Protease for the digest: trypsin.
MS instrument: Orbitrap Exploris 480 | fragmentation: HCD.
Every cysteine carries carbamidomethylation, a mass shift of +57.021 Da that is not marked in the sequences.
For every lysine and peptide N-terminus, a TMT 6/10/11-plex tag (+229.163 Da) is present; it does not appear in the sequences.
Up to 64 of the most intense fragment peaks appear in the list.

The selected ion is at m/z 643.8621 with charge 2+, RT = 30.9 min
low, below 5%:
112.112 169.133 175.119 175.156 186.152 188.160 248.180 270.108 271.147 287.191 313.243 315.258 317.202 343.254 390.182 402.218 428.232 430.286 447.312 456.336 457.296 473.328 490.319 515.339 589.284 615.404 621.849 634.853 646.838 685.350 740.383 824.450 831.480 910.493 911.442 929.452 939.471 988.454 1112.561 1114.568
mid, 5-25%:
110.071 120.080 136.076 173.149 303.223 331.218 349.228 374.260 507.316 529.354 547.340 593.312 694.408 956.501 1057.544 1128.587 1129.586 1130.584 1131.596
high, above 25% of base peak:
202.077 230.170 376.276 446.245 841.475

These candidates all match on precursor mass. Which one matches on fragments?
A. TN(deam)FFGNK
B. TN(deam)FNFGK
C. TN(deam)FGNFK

A, that is, TN(deam)FFGNK.

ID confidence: very high
Marked peaks: y1 at 376.276, y2 at 490.319, y3 at 547.340, y4 at 694.408, y5 at 841.475, y6 at 956.501, b1 at 331.218, b2 at 446.245, b3 at 593.312, b4 at 740.383, b6 at 911.442, y5-NH3 at 824.450, y6-NH3 at 939.471, b2-H2O at 428.232, a1 at 303.223, p-H2O²⁺ at 634.853, imm. F at 120.080, cleaved tag at 230.170